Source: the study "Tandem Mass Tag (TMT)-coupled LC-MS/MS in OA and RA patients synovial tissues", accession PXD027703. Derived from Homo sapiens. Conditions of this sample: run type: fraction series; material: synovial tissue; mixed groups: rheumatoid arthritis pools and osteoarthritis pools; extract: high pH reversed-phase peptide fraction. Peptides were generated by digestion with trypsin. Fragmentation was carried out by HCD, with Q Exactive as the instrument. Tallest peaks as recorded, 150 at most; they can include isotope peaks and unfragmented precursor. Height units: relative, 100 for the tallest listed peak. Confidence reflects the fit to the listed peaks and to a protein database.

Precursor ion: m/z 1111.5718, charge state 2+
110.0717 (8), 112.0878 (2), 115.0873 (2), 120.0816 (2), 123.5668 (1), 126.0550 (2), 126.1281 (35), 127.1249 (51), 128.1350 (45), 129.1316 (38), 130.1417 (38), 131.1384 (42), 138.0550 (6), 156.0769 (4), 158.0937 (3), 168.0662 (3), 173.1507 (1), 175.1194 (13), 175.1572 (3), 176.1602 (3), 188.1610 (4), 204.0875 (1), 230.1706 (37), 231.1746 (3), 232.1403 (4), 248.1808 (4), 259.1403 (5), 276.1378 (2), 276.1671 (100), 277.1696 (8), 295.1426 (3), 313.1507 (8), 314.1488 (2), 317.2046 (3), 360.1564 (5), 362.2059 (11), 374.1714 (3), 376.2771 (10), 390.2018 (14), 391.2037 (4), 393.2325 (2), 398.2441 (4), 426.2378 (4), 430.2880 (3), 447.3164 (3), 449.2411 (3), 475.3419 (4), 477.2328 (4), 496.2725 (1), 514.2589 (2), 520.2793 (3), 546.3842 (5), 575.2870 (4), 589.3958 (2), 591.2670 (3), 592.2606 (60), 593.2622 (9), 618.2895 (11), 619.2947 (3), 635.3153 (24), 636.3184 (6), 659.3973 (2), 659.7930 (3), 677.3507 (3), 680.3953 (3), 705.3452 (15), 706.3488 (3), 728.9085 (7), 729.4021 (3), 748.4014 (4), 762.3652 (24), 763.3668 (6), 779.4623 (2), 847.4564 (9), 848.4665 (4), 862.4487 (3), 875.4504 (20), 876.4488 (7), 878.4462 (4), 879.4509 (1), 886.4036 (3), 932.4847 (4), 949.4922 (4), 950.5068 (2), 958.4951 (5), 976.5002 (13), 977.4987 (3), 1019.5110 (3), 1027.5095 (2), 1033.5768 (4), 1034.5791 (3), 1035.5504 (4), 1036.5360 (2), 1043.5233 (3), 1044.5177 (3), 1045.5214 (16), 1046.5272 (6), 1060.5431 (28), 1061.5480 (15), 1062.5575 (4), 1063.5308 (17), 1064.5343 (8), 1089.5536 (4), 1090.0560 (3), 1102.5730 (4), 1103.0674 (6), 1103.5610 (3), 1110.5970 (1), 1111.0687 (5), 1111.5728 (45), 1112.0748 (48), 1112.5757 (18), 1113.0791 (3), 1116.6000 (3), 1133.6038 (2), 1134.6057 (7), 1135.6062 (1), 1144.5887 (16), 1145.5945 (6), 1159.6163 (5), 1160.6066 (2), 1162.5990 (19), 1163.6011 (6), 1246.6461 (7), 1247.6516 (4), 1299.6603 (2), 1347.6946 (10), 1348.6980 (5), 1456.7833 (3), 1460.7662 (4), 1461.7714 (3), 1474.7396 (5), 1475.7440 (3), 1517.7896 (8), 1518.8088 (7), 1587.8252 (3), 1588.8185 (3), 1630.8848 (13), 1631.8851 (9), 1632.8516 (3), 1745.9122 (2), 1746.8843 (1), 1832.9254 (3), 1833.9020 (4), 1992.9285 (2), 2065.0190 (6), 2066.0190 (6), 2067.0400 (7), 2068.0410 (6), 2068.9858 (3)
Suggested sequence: [+229.1629]-C[+57.0215]SDLGLTSVPTNIPFDTR (almost certain)
Mods: a TMT 6/10/11-plex tag on the N-terminus and carbamidomethylation on C1; Chemical formula: C93[13C]4H157N24[15N]O32S; Precursor mass error: +1.7 ppm; Share of listed intensity explained: 83%; Bonds covered: 14 of 17; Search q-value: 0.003; Source protein: Asporin (ASPN, Q9BXN1); Location: 88-105; Species: Homo sapiens; Measured neutral mass: 2221.129 Da; Specificity: one end was not made by the enzyme; Order not fixed by the main ion series: P10-T11, P14-D16
What each peak is:
112.0878 immonium R-17
120.0816 immonium F
126.1281 reporter
127.1249 reporter
128.1350 reporter
129.1316 reporter
130.1417 reporter
131.1384 reporter
158.0937 y1-17
175.1194 y1
230.1706 cleaved tag
231.1746 cleaved tag isotope
259.1403 y2-17
276.1671 y2
277.1696 y2 isotope
295.1426 int PTN-18
313.1507 int PTN
360.1564 int PFD
362.2059 a1
374.1714 y3-17
390.2018 b1
391.2037 b1 isotope
426.2378 int PTNI
449.2411 a2
477.2328 b2
592.2606 b3
593.2622 b3 isotope
618.2895 y5-17
619.2947 y5-17 isotope
635.3153 y5
636.3184 y5 isotope
677.3507 a4
705.3452 b4
706.3488 b4 isotope
748.4014 y6
762.3652 b5
763.3668 b5 isotope
847.4564 a6
848.4665 a6 isotope
862.4487 y7
875.4504 b6
876.4488 b6 isotope
958.4951 b7-18
976.5002 b7
977.4987 b7 isotope
1043.5233 y9-17
1044.5177 y9-17 isotope
1045.5214 b8-18
1046.5272 b8-18 isotope
1060.5431 y9
1061.5480 y9 isotope
1062.5575 y9 2nd isotope
1063.5308 b8
1064.5343 b8 isotope
1102.5730 precursor-18^2
1103.0674 precursor-17^2
1103.5610 precursor-17^2 isotope
1111.5728 precursor^2
1112.0748 precursor^2 isotope
1112.5757 precursor^2 2nd isotope
1113.0791 precursor^2 3rd isotope
1134.6057 a9
1135.6062 a9 isotope
1144.5887 b9-18
1145.5945 b9-18 isotope
1159.6163 y10
1162.5990 b9
1163.6011 b9 isotope
1246.6461 y11
1247.6516 y11 isotope
1347.6946 y12
1348.6980 y12 isotope
1460.7662 y13
1461.7714 y13 isotope
1474.7396 b12
1475.7440 b12 isotope
1517.7896 y14
1587.8252 b13
1588.8185 b13 isotope
1630.8848 y15
1631.8851 y15 isotope
1745.9122 y16
1832.9254 y17